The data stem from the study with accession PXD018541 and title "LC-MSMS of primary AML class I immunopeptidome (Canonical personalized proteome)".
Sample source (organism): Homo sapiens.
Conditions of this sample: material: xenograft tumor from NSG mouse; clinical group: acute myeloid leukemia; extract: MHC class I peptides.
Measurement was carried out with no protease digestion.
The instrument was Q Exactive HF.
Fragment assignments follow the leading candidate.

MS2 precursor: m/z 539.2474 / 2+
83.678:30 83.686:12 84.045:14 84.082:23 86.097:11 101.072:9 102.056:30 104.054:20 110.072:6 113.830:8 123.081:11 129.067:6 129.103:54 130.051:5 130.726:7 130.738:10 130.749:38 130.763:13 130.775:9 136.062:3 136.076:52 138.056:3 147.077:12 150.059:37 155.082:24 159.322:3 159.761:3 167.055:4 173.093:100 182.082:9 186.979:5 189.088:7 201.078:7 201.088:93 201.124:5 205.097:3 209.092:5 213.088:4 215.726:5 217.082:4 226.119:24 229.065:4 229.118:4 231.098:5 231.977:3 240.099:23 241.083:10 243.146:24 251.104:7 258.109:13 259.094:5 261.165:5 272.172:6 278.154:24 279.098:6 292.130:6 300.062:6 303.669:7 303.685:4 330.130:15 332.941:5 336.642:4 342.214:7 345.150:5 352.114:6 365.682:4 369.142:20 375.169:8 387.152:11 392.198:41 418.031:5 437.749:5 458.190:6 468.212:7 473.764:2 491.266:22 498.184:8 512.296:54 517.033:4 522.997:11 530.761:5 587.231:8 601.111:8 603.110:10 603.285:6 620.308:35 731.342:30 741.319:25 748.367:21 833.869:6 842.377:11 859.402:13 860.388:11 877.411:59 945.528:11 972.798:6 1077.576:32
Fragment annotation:
| m/z | ion |
|---|---|
| 150.059 | y1 |
| 278.154 | y2 |
| 392.198 | y3 |
| 491.266 | y4 |
| 620.308 | y5 |
| 748.367 | y6 |
| 877.411 | y7 |
| 201.088 | b2 |
| 330.130 | b3 |
| 458.190 | b4 |
| 587.231 | b5 |
| 375.169 | y3-NH3 |
| 603.285 | y5-NH3 |
| 731.342 | y6-NH3 |
| 365.682 | y6-H2O++ |
| 859.402 | y7-H2O |
| 860.388 | y7-NH3 |
| 173.093 | a2 |
| 342.214 | int(VNK) |
| 369.142 | int(EEQ-H2O) |
| 387.152 | int(EEQ) |
| 84.045 | imm. E-H2O |
| 84.082 | imm. K-NH3 |
| 101.072 | imm. Q |
| 102.056 | imm. E |
| 104.054 | imm. M |
ID: AEEQEVNKM (99%)
Modifications: none
Theoretical neutral mass: 1076.4808 Da
Precursor error: -0.5 ppm
Bond coverage: 7 of 8
Precursor neutral mass: 1076.480 Da
Order not shown by the fragments: A1-E2